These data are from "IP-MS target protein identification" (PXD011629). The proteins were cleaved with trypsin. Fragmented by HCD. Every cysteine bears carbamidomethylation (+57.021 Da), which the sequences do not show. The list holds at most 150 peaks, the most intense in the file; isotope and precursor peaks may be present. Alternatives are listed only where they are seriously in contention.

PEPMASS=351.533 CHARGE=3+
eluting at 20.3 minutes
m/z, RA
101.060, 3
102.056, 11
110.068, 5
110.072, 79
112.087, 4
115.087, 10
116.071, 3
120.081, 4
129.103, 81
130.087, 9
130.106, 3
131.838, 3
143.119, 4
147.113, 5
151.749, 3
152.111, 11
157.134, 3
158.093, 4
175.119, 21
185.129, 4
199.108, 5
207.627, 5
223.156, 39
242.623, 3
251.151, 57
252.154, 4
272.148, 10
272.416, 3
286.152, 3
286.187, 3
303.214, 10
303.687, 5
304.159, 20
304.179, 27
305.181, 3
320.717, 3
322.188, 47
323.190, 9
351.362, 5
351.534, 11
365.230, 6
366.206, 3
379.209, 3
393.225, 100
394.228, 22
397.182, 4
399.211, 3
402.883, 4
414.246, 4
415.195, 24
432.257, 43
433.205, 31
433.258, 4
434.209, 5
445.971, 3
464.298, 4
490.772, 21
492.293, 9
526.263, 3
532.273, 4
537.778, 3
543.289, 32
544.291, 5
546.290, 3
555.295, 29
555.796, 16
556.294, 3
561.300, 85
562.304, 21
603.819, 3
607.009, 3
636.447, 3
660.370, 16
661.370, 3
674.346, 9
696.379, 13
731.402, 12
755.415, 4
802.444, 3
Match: HLAAVEERK
Reliability: 99%
Calculated monoisotopic mass: 1051.5774 Da; Share of listed intensity explained: 76%; Measured neutral mass: 1051.577 Da; Order not shown by the fragments: H1-L2
Peak assignments: imm E = 102.056; imm H = 110.072; imm R-NH3 = 112.087; y1-H2O = 129.103; y1-NH3 = 130.087; y1-H2O iso1 = 130.106; y1 = 147.113; y2^2 = 152.111; internal-LA-CO = 157.134; internal-LA = 185.129; y3-H2O^2 = 207.627; a2 = 223.156; b2 = 251.151; b2 iso1 = 252.154; y4-H2O^2 = 272.148; internal-ER = 286.152; y2-NH3 = 286.187; y2 = 303.214; b3-H2O = 304.179; b3-H2O iso1 = 305.181; b3 = 322.188; b3 iso1 = 323.190; precursor^3 = 351.534; a4 = 365.230; y6^2 = 366.206; b4 = 393.225; b4 iso1 = 394.228; internal-EER-H2O = 397.182; y3-H2O = 414.246; internal-EER = 415.195; y3 = 432.257; y3 iso1 = 433.258; a5 = 464.298; b5 = 492.293; y4-H2O = 543.289; y4-H2O iso1 = 544.291; y4 = 561.300; y4 iso1 = 562.304; y5 = 660.370; y5 iso1 = 661.370; y6 = 731.402; y7 = 802.444